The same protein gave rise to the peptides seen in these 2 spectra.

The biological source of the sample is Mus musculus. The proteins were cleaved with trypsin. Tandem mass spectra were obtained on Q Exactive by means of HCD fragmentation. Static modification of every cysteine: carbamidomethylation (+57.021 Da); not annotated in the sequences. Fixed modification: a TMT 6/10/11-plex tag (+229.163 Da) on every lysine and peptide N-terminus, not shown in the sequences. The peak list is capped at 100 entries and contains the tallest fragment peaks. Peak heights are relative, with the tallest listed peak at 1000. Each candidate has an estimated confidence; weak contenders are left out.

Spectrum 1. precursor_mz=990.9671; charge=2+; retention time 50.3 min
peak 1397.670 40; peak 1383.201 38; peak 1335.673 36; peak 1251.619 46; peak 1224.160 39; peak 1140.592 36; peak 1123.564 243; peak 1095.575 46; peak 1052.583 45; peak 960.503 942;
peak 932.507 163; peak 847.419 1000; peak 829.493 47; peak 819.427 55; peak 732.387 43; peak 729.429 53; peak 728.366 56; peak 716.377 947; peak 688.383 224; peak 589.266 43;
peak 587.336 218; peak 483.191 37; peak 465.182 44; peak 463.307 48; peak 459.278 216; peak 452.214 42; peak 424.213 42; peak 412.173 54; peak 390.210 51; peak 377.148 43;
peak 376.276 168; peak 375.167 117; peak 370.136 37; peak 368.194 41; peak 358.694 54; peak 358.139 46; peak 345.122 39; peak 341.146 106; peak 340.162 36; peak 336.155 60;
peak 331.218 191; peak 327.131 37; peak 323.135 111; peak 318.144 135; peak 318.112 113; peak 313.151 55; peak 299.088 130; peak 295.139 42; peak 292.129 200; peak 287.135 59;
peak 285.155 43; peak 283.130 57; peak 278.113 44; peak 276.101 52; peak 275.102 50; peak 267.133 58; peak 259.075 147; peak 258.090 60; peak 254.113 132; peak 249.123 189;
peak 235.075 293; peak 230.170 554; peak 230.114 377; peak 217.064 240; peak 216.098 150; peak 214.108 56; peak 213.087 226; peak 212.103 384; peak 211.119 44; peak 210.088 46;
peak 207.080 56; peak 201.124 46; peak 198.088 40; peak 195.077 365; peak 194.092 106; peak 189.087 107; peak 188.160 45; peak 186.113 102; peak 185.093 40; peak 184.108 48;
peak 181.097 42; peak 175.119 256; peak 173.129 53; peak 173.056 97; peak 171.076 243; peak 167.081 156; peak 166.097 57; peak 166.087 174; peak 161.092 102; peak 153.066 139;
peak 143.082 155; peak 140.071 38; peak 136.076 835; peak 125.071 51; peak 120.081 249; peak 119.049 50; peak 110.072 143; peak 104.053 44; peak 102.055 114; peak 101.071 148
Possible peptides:
* TQQEMLYQTQM(ox)STF, 0.99
Assignments: 101.071 imm(Q) | 102.055 imm(E) | 104.053 imm(M) | 120.081 imm(F) | 136.076 imm(Y) | 166.087 y1 | 230.170 intact tag | 249.123 y2-H2O | 267.133 y2 | 331.218 b1 | 336.155 y3-H2O | 377.148 internal TQM(ox) | 459.278 b2 | 483.191 y4-H2O | 587.336 b3 | 688.383 a4 | 716.377 b4 | 819.427 a5 | 847.419 b5 | 932.507 a6 | 960.503 b6 | 1095.575 a7 | 1123.564 b7 | 1251.619 b8

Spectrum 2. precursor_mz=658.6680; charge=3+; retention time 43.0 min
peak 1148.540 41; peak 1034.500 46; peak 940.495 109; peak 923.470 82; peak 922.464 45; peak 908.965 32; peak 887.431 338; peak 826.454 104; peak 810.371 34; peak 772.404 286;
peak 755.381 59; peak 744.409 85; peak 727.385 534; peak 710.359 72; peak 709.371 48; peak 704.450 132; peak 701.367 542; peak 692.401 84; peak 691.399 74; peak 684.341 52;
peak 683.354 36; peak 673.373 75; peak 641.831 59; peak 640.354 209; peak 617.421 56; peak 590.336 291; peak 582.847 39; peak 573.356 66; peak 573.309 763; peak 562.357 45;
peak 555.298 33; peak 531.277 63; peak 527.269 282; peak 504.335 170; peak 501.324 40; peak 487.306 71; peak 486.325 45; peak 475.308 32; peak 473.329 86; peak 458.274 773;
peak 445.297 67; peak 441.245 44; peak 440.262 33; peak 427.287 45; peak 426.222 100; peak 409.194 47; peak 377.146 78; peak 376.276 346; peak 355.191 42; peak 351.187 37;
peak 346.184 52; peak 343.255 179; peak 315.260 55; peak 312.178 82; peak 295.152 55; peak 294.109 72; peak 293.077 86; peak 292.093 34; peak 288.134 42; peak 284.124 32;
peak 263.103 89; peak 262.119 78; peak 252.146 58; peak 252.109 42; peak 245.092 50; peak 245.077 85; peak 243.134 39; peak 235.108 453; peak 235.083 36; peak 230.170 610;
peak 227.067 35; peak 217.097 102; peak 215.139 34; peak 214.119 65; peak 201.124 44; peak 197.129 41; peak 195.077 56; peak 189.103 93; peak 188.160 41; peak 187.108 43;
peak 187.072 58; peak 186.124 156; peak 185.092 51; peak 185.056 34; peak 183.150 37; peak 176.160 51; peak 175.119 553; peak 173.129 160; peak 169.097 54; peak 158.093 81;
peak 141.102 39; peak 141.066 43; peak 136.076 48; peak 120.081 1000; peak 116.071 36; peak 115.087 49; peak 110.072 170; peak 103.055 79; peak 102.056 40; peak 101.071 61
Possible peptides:
* LDDQAN(deam)FNVSLTNHR, 0.99
Assignments: 101.071 imm(Q) | 110.072 imm(H) | 120.081 imm(F) | 158.093 y1-NH3 | 169.097 internal VS-H2O | 173.129 internal SL-CO | 175.119 y1 | 186.124 internal NV-CO | 187.072 internal AN(deam) | 187.108 internal VS | 197.129 internal LT-H2O | 201.124 internal SL | 214.119 internal NV | 215.139 internal LT | 230.170 intact tag | 235.108 internal N(deam)F-CO | 252.109 internal NH | 262.119 internal FN | 263.103 internal N(deam)F | 295.152 y2-NH3 | 312.178 y2 | 315.260 a1 | 343.255 b1 | 355.191 y6-H2O^2 | 377.146 internal N(deam)FN | 409.194 y3-NH3 | 426.222 y3 | 527.269 y4 | 555.298 b3-H2O | 573.309 b3 | 640.354 y5 | 673.373 a4 | 683.354 b4-H2O | 684.341 b4-NH3 | 701.367 b4 | 709.371 y6-H2O | 710.359 y6-NH3 | 727.385 y6 | 744.409 a5 | 755.381 b5-NH3 | 772.404 b5 | 826.454 y7 | 887.431 b6 | 923.470 y8-NH3 | 940.495 y8 | 1034.500 b7 | 1148.540 b8

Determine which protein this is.
Titin (Ttn, A2ASS6).